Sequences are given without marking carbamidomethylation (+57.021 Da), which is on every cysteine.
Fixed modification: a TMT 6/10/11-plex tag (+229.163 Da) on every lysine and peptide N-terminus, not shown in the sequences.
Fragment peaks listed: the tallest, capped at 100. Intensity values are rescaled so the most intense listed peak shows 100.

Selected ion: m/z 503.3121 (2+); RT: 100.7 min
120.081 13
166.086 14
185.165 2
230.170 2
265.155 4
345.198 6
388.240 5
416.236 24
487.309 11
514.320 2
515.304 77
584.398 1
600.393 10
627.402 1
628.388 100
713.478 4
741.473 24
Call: DAVLLVF
Confidence: confident
Calculated mass: 1004.6109 Da; Intensity explained: 98%; Bond coverage: 6 of 6; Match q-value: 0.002; Neutral mass: 1004.610 Da; Order not shown by the fragments: none
Peak annotations: {"y1": 166.086, "y2": 265.155, "b1": 345.198, "b2": 416.236, "b3": 515.304, "b4": 628.388, "b5": 741.473, "a2": 388.240, "a3": 487.309, "a4": 600.393, "a5": 713.478, "Imm-F": 120.081, "intact tag": 230.170}

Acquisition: The study's record names Homo sapiens and Mus musculus. The enzyme used for digestion was trypsin. Fragmentation was carried out by HCD, with LTQ Orbitrap as the instrument.